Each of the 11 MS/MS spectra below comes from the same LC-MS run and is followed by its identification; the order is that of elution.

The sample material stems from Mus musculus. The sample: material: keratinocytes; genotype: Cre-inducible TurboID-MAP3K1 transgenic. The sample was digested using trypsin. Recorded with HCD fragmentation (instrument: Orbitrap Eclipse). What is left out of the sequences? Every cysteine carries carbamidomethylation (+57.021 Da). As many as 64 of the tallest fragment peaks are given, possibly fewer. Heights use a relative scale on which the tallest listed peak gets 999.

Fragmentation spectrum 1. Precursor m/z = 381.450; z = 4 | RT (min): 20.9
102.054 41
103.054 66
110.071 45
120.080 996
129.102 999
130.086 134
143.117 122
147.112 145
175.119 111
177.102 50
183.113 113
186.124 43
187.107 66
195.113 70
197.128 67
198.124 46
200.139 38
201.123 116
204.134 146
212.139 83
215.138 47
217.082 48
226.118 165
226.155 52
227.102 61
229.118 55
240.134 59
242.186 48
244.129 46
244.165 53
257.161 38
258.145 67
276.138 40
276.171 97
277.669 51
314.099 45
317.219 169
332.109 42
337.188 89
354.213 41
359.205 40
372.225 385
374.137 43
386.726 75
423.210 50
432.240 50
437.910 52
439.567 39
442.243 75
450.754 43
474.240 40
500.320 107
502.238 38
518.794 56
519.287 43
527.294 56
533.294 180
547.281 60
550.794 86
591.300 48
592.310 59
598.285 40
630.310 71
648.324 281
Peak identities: 147.112: y_1 +K; 372.225: y_3 +PQ; 500.320: y_4 +K; 550.794: y_9^2; 276.171: b_2 +FK; 423.210: b_3 +M[Oxidation]; 129.102: y_1-18; 130.086: y_1-17; 257.161: y_2-18; 258.145: y_2-17; 354.213: y_3-18; 518.794: y_9-64^2; 359.205: b_3-64; 374.137: int(M[Oxidation]PE); 502.238: int(KM[Oxidation]PE); 102.054: immonium E; 120.080: immonium F
Call: FKM[Oxidation]PEM[Oxidation]NIKPQK
Estimated probability: 0.90
Modified residues: oxidation on M3 and oxidation on M6; Calculated monoisotopic mass: 1521.7684 Da; Matched intensity: 49%; Bond coverage: 5 of 11; From protein: AHNAK nucleoprotein (Ahnak, E9Q616); Location: 1560-1571

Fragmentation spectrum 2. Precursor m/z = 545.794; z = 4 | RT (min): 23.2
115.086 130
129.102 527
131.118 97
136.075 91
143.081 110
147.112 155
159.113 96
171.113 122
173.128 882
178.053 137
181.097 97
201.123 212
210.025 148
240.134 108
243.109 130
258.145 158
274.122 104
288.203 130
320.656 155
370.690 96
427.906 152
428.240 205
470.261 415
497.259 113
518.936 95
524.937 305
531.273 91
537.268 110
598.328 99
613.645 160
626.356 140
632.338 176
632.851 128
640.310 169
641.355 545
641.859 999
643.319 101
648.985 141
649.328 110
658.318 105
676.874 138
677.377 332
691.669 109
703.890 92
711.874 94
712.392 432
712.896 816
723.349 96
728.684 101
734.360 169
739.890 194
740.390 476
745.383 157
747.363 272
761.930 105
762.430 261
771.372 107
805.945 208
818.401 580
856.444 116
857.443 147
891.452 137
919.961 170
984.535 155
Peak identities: 147.112: y_1 +K; 470.261: y_4 +PPE; 856.444: y_7 +EEK; 984.535: y_8 +K; 641.355: y_11^2 +PTV; 427.906: y_11^3; 676.874: y_12^2 +A; 712.392: y_13^2 +A; 761.930: y_14^2 +V; 201.123: b_2 +TV; 658.318: b_6; 129.102: y_1-18; 258.145: y_2-18; 640.310: b_6-18; 173.128: a_2; 240.134: int(AAP); 428.240: y_11^3+i
Call: TVNQQSVAAPTVKEEKPPEK
Estimated probability: 0.90
Modified residues: none; Calculated monoisotopic mass: 2179.1485 Da; Matched intensity: 34%; Bond coverage: 9 of 19; From protein: Protein PRRC2C (Prrc2c, Q3TLH4); Location: 1094-1113

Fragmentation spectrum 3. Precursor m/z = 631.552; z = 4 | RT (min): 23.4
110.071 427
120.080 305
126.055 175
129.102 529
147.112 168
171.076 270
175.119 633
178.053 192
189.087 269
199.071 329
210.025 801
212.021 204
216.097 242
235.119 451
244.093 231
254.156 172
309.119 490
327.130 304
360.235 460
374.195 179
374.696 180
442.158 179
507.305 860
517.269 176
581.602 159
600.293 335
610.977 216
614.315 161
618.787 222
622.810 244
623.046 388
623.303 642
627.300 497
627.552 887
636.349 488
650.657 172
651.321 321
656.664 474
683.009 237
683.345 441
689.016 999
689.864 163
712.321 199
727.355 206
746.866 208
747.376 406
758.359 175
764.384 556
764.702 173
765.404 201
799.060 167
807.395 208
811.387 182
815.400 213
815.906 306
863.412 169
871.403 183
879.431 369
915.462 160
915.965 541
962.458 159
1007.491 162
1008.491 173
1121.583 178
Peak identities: 175.119: y_1 +R; 360.235: y_3 +GK; 507.305: y_4 +F; 254.156: y_4^2; 636.349: y_5 +E; 879.431: y_7 +DQ; 1007.491: y_8 +Q; 374.195: y_9^3 +L; 746.866: y_12^2 +DKE; 815.400: y_13^2 +H; 915.462: y_15^2 +SI; 747.376: y_6-17; 199.071: b_2-18; 327.130: b_3-18; 442.158: b_4-18; 871.403: b_15-18^2; 189.087: a_2; 627.300: precursor-17^4; 110.071: immonium H; 120.080: immonium F; 627.552: precursor-17^4+i; 815.906: y_13^2+i; 1008.491: y_8+i
Call: ESQDPHSIHDKELQDQEFGKR
Estimated probability: 0.99
Modified residues: none; Calculated monoisotopic mass: 2522.1786 Da; Matched intensity: 40%; Bond coverage: 10 of 20; From protein: 182 kDa tankyrase-1-binding protein (Tnks1bp1, P58871); Location: 844-864

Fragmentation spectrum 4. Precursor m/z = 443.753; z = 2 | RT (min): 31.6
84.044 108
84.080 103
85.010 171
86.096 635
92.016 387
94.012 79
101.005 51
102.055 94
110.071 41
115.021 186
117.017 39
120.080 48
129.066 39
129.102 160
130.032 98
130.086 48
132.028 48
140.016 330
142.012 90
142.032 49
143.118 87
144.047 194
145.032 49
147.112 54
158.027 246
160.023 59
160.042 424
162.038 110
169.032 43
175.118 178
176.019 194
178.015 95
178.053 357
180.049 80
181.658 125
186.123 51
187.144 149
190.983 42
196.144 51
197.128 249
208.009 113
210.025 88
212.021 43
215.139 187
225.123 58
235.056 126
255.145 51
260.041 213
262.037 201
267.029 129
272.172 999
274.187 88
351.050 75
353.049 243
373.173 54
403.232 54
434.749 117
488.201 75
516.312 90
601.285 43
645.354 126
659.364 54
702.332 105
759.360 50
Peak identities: 175.118: y_1 +R; 274.187: y_2 +V; 403.232: y_3 +E; 516.312: y_4 +L; 645.354: y_5 +E; 225.123: b_2-17; 434.749: precursor-18^2; 84.044: immonium E-18; 86.096: immonium L/I; 102.055: immonium E
Call: QLELEVR
Estimated probability: 0.90
Modified residues: none; Calculated monoisotopic mass: 885.4920 Da; Matched intensity: 17%; Bond coverage: 5 of 6; From protein: Envoplakin (Evpl, Q9D952); Location: 1405-1411

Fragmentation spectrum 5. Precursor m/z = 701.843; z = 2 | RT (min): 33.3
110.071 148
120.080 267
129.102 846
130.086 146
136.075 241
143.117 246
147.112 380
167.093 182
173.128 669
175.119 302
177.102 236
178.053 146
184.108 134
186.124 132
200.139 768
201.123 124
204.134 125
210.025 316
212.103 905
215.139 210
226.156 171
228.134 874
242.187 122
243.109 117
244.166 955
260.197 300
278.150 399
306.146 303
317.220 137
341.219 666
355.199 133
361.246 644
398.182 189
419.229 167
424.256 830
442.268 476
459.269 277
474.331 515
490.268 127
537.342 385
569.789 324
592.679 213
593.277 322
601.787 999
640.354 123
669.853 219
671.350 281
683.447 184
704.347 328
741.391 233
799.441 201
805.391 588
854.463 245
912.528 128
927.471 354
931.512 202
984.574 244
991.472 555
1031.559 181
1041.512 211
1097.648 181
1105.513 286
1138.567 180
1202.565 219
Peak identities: 147.112: y_1 +K; 244.166: y_2 +P; 704.347: y_6; 805.391: y_7 +T; 991.472: y_8 +W; 1105.513: y_9 +N; 1202.565: y_10 +P; 601.787: y_10^2; 201.123: b_2 +SL; 129.102: y_1-18; 130.086: y_1-17; 226.156: y_2-18; 355.199: y_3-17; 741.391: y_7-64; 927.471: y_8-64; 1041.512: y_9-64; 1138.567: y_10-64; 569.789: y_10-64^2; 593.277: y_10-17^2; 173.128: a_2; 398.182: int(PNW)
Call: SLPNWTNM[Oxidation]AQPK
Estimated probability: 0.99
Modified residues: oxidation on M8; Calculated monoisotopic mass: 1401.6711 Da; Matched intensity: 39%; Bond coverage: 7 of 11; From protein: Exocyst complex component 4 (Exoc4, O35382); Location: 652-663

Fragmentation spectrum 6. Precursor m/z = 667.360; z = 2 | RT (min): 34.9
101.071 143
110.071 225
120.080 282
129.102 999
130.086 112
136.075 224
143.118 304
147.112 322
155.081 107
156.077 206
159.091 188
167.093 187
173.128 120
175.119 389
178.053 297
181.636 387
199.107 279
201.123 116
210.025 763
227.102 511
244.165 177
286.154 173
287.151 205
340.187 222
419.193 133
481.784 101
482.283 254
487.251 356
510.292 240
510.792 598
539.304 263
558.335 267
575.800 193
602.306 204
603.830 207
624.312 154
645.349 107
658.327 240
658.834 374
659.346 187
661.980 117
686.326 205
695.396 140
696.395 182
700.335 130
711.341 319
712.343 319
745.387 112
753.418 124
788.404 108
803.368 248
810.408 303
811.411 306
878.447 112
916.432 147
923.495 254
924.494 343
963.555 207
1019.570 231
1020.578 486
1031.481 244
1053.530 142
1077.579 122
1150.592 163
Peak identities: 175.119: y_1 +R; 624.312: y_5; 711.341: y_6 +S; 810.408: y_7 +V; 923.495: y_8 +I; 602.306: y_11-17^2; 101.071: immonium Q; 136.075: immonium Y; 811.411: y_7+i
Call: LAPEIVSASQYR
Estimated probability: 0.90
Modified residues: none; Calculated monoisotopic mass: 1332.7038 Da; Matched intensity: 14%; Bond coverage: 5 of 11; From protein: Inactive tyrosine-protein kinase PRAG1 (Prag1, Q571I4); Location: 1206-1217

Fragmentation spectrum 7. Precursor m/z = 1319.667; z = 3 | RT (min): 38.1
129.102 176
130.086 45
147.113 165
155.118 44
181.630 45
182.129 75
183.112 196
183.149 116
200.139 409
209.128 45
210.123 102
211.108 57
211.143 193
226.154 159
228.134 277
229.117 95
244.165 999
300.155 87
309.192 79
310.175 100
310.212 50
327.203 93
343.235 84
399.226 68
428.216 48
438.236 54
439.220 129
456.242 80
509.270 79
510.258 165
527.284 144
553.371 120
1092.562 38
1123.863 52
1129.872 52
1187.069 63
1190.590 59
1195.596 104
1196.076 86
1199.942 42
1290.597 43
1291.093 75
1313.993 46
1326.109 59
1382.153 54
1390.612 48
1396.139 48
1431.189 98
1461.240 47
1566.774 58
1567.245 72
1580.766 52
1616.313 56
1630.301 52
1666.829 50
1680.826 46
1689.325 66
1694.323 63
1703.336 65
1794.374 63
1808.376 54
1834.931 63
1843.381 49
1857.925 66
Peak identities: 147.113: y_1 +K; 244.165: y_2 +P; 343.235: y_3 +V; 553.371: y_5 +PL; 1566.774: y_28^2; 228.134: b_2 +QV; 327.203: b_3 +V; 456.242: b_4 +E; 527.284: b_5 +A; 129.102: y_1-18; 130.086: y_1-17; 226.154: y_2-18; 210.123: b_2-18; 211.108: b_2-17; 309.192: b_3-18; 310.175: b_3-17; 438.236: b_4-18; 439.220: b_4-17; 509.270: b_5-18; 510.258: b_5-17; 1187.069: b_21-17^2; 200.139: a_2; 1313.993: precursor-17^3; 183.149: int(PL-28); 211.143: int(PL); 229.117: int(VE); 300.155: int(VEA); 310.212: int(PLV); 399.226: int(VVEA); 428.216: int(EAVQ)
Call: QVVEAVQAPVQERPEAEEERDSLGPEQTSSQPLVPK
Estimated probability: 0.90
Modified residues: none; Calculated monoisotopic mass: 3955.9763 Da; Matched intensity: 67%; Bond coverage: 9 of 35; From protein: Ladinin-1 (Lad1, P57016); Location: 98-133

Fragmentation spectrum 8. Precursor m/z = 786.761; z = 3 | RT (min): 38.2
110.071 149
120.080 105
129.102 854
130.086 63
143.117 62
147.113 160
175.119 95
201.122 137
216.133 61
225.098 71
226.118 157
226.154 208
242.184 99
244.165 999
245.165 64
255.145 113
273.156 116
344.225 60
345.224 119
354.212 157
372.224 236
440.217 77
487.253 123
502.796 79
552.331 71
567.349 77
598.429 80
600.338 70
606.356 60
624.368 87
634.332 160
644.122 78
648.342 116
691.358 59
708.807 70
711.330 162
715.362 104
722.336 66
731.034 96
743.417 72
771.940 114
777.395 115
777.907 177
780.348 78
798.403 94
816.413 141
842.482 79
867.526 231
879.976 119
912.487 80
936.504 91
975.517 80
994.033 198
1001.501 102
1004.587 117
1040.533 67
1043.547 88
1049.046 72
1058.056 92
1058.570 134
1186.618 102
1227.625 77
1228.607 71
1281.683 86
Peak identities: 147.113: y_1 +K; 244.165: y_2 +P; 598.429: y_5 +LKI; 867.526: y_8 +GPD; 1004.587: y_9 +H; 502.796: y_9^2; 552.331: y_10^2 +V; 771.940: y_14^2; 879.976: y_16^2 +DT; 936.504: y_17^2 +I; 994.033: y_18^2 +D; 1043.547: y_19^2 +V; 273.156: b_3 +GSK; 372.224: b_4 +V; 487.253: b_5 +D; 600.338: b_6 +I; 715.362: b_7 +D; 816.413: b_8 +T; 1001.501: b_19^2; 1058.056: b_20^2 +I; 129.102: y_1-18; 130.086: y_1-17; 226.154: y_2-18; 255.145: b_3-18; 354.212: b_4-18; 798.403: b_8-18; 1049.046: b_20-18^2; 245.165: a_3; 216.133: int(SK); 226.118: int(PQ); 242.184: int(LK); 440.217: int(PQVD); 567.349: int(PDLKI); 110.071: immonium H
Call: GSKVDIDTPQVDVHGPDLKIPK
Estimated probability: 0.99
Modified residues: none; Calculated monoisotopic mass: 2357.2591 Da; Matched intensity: 66%; Bond coverage: 13 of 21; From protein: AHNAK nucleoprotein (Ahnak, E9Q616); Location: 729-750

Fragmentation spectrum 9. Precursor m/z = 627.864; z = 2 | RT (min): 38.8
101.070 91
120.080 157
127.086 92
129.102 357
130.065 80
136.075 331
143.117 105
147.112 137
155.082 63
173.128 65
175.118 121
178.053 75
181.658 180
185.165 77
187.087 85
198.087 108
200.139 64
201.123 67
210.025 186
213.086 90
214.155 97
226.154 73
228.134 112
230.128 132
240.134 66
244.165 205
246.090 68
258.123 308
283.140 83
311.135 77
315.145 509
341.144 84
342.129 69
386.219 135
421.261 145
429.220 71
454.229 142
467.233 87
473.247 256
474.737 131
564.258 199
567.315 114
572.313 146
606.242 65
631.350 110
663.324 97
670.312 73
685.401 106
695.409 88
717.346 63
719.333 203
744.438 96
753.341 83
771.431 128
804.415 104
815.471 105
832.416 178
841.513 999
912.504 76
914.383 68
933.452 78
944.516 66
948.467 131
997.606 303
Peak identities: 147.112: y_1 +K; 841.513: y_7; 421.261: y_7^2; 997.606: y_9 +GV; 258.123: b_2 +AW; 315.145: b_3 +G; 129.102: y_1-18; 230.128: a_2; 341.144: int(PQD); 454.229: int(PQDL); 567.315: int(PQDLI); 695.409: int(PQDLIK); 101.070: immonium Q
Call: AWGVPQDLIKK
Estimated probability: 0.90
Modified residues: none; Calculated monoisotopic mass: 1253.7132 Da; Matched intensity: 38%; Bond coverage: 4 of 10; From protein: Deubiquitinating protein VCPIP1 (Vcpip1, Q8CDG3); Location: 376-386

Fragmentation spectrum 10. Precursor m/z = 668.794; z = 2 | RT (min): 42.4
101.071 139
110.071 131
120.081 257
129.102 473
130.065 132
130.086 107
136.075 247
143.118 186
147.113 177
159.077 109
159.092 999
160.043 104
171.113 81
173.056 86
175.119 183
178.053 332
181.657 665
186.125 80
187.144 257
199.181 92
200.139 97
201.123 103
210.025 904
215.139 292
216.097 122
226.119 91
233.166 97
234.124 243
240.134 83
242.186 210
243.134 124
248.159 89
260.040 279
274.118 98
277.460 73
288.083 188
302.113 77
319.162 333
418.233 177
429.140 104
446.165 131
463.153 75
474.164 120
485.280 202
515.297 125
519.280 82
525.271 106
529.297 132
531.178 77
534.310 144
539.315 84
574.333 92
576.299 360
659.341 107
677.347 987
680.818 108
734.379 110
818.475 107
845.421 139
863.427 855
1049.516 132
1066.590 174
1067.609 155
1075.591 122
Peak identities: 147.113: y_1 +K; 319.162: y_3 +GD; 418.233: y_4 +V; 519.280: y_5 +T; 576.299: y_6 +G; 677.347: y_7 +T; 863.427: y_8 +W; 1049.516: y_9 +W; 173.056: b_2 +DG; 288.083: b_3 +D; 474.164: b_4 +W; 129.102: y_1-18; 130.086: y_1-17; 659.341: y_7-18; 845.421: y_8-18; 446.165: a_4; 159.092: immonium W
Call: DGDWWTGTVGDK
Estimated probability: 0.99
Modified residues: none; Calculated monoisotopic mass: 1335.5731 Da; Matched intensity: 41%; Bond coverage: 9 of 11; From protein: Intersectin-1 (Itsn1, Q9Z0R4); Location: 1028-1039

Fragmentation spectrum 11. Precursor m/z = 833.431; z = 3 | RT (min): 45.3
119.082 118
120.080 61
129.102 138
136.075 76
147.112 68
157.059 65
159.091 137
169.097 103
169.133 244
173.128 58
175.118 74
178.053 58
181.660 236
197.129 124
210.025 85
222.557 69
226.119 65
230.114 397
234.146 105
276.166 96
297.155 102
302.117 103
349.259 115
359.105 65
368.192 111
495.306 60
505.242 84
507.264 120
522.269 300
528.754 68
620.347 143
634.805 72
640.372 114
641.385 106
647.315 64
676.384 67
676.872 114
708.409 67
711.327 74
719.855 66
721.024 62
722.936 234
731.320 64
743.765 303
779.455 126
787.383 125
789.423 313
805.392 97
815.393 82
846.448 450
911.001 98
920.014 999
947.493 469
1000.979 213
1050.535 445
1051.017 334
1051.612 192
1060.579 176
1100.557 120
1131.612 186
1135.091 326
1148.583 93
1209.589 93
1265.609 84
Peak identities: 175.118: y_1 +R; 522.269: y_4 +PYS; 789.423: y_7 +PAV; 846.448: y_8 +G; 947.493: y_9 +T; 1060.579: y_10 +I; 1131.612: y_11 +A; 920.014: y_17^2; 1135.091: y_20^2 +WED; 230.114: b_2 +TQ; 634.805: b_10^2; 719.855: b_12^2 +VA; 505.242: y_4-17; 911.001: y_17-18^2; 169.097: int(PA); 169.133: int(VP-28); 197.129: int(VP); 226.119: int(GPA); 495.306: int(PRLQ); 136.075: immonium Y; 159.091: immonium W
Call: TQWEDPRLQNVAITGPAVPYSR
Estimated probability: 0.90
Modified residues: none; Calculated monoisotopic mass: 2497.2714 Da; Matched intensity: 48%; Bond coverage: 10 of 21; From protein: E3 ubiquitin-protein ligase NEDD4 (Nedd4, P46935); Location: 486-507